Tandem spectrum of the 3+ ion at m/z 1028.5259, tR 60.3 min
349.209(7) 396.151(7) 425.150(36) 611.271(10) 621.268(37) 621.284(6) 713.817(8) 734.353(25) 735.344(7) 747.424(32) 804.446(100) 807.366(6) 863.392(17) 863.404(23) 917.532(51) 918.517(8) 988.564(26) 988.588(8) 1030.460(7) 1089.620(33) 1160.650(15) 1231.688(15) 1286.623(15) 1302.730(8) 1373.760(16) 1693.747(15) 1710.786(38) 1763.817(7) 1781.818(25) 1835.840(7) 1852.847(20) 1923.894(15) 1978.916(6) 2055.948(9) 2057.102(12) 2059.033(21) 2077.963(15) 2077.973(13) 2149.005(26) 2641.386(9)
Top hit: M[+15.9949]NYPVIEYQTNGANVAAAATAIGGDLLTTK, 90%
Modifications: oxidation on M1
Molecular formula: C134H215N35O46S
Calculated mass: 3082.5281 Da
Precursor error: +9.0 ppm
Intensity explained: 78%
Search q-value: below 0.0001
Protein's organism: Chryseobacterium nematophagum
Fragment matches:
y8	804.446
y9	917.532
b15	1710.786
b5	621.268
b3	425.150
y11	1089.620
y7	747.424
b21-H2O	2149.005
y10	988.564
b6	734.353
b16	1781.818
b17	1852.847
b7	863.392
y15	1373.760
y12	1160.650
b15-NH3	1693.747
b20-H2O	2077.963
b18	1923.894
y13	1231.688
y27-H2O	2641.386
y14	1302.730
y3	349.209
b16-H2O	1763.817
b17-NH3	1835.840

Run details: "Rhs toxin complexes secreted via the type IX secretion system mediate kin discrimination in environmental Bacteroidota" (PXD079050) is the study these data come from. The sample analysed here came from Chryseobacterium nematophagum. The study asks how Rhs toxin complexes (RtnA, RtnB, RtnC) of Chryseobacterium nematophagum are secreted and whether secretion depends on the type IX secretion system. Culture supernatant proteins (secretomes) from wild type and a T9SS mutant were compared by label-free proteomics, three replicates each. Recorded for this sample: material: culture supernatant (secreted proteins); time: overnight culture; extract: TCA precipitation. Digestion was done with trypsin. Spectrometer: timsTOF HT.